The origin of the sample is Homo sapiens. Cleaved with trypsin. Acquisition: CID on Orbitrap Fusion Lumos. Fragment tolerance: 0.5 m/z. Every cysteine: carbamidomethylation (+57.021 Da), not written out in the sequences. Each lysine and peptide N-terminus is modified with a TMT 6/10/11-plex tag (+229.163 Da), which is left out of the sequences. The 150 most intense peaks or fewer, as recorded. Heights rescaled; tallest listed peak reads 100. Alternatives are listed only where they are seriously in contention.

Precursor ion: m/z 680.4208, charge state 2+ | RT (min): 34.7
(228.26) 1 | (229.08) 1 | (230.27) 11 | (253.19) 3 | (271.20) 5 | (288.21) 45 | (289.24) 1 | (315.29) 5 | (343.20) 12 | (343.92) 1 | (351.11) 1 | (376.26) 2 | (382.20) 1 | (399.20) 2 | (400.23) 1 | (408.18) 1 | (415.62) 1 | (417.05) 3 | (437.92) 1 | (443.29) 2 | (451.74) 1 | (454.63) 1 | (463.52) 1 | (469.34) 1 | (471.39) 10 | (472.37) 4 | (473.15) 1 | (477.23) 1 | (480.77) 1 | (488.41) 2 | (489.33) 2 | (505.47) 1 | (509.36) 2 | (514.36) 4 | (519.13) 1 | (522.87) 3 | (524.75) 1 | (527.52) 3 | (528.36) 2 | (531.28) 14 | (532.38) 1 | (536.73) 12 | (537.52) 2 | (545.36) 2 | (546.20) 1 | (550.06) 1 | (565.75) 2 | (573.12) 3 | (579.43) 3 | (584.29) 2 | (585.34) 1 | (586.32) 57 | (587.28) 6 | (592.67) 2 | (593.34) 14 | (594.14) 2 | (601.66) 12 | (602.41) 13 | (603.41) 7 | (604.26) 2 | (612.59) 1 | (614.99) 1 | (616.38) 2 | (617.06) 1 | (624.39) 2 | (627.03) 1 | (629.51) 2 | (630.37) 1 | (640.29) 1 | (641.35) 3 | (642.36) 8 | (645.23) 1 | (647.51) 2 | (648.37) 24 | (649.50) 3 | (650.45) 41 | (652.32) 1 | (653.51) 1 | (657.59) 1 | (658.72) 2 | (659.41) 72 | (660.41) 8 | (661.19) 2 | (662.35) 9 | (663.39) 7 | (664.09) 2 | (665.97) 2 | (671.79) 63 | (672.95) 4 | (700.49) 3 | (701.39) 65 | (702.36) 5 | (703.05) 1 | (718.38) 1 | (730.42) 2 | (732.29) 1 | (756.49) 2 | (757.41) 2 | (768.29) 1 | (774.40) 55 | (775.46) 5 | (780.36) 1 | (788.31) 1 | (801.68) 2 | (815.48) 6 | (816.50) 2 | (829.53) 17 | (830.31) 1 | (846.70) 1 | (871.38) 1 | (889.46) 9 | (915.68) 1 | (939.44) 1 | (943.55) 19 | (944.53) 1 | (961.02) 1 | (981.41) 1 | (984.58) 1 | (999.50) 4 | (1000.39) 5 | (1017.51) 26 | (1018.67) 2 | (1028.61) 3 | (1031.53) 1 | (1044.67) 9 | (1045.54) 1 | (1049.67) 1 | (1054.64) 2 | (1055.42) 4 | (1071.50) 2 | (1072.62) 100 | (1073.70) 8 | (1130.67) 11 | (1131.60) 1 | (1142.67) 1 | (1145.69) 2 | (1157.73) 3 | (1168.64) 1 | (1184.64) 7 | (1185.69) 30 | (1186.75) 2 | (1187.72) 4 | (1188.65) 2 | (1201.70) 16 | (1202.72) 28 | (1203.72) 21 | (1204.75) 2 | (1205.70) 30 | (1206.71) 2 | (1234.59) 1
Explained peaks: 1072.62 b5, 671.79 precursor-H2O(2+), 288.21 y2, 1185.69 b6, 1017.51 y6, 943.55 b4, 829.53 b3, 531.28 y4, 593.34 b6(2+), 343.20 b1, 1044.67 a5, 642.36 y5-H2O, 1073.70 b5+i, 315.29 a1, 271.20 y2-NH3, 999.50 y6-H2O, 700.49 b2, 1157.73 a6, 1018.67 y6+i, 399.20 y3-H2O, 509.36 y6(2+), 801.68 a3, 1186.75 b6+i, 944.53 b4+i, 532.38 y4+i
Top candidate: IKENELR - 98%
Calculated monoisotopic mass: 1358.8287 Da | Precursor error: -1.2 ppm | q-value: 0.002